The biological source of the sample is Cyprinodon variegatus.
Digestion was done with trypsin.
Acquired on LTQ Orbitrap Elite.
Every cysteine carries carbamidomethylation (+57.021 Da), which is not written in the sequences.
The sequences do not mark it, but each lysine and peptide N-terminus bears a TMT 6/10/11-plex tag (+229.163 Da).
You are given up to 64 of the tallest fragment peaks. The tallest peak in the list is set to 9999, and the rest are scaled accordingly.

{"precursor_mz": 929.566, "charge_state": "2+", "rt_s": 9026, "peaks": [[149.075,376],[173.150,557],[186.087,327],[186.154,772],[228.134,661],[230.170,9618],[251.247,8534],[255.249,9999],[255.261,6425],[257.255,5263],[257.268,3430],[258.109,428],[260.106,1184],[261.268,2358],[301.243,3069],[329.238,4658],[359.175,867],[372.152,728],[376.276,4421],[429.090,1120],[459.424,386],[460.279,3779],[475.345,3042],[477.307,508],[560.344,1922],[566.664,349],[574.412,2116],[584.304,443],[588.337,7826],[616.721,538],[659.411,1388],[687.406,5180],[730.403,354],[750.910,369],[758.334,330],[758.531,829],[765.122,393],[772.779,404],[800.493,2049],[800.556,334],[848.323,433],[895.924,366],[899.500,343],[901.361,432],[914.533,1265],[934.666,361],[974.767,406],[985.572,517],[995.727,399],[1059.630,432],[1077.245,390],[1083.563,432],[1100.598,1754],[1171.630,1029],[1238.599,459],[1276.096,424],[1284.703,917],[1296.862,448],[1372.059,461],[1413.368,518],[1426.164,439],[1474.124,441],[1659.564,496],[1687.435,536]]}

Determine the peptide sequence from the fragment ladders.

In neutral form, the 2+ precursor at m/z 929.566 has a mass of 1857.117 Da.

Reading the y ions from the C-terminus, with water plus a proton (19.018) as the start:
y1 376.276: +357.258 = K(+229.16)
y2 475.345: +99.069 = V
y3 574.412: +99.067 = V
y5 758.531: +184.119 = possibly A + L/I
Subtracting the last y ion from MH+: 1099.59 = an unassigned stretch

The b series is read from the N-terminus and starts from a proton (1.007):
b1 329.238: +328.231 = V with the terminal +229.16
b2 460.279: +131.041 = M
b3 588.337: +128.058 = Q
b4 687.406: +99.069 = V
b5 800.493: +113.087 = L/I
b6 914.533: +114.040 = N
b7 985.572: +71.039 = A
b8 1100.598: +115.026 = D
b9 1171.630: +71.032 = A

From b 1171.630, y 574.412 and the neutral mass: 113.09 = L/I

The matched peptide reads VMQVINADALVVK and has a calculated mass of 1857.116 Da. The masses do not tell L from I, so that choice is not read from the ladders.

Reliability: 0.99
Identified fragments: 186.087: int(NA), 228.134: int(QV), 230.170: whole tag, 258.109: int(ADA), 260.106: int(MQ), 301.243: a1, 329.238: b1, 359.175: int(MQV), 372.152: int(NADA), 376.276: y1, 460.279: b2, 475.345: y2, 560.344: a3, 574.412: y3, 588.337: b3, 659.411: a4, 687.406: b4, 758.531: y5, 800.493: b5, 914.533: b6, 985.572: b7, 1083.563: b8-NH3, 1100.598: b8, 1171.630: b9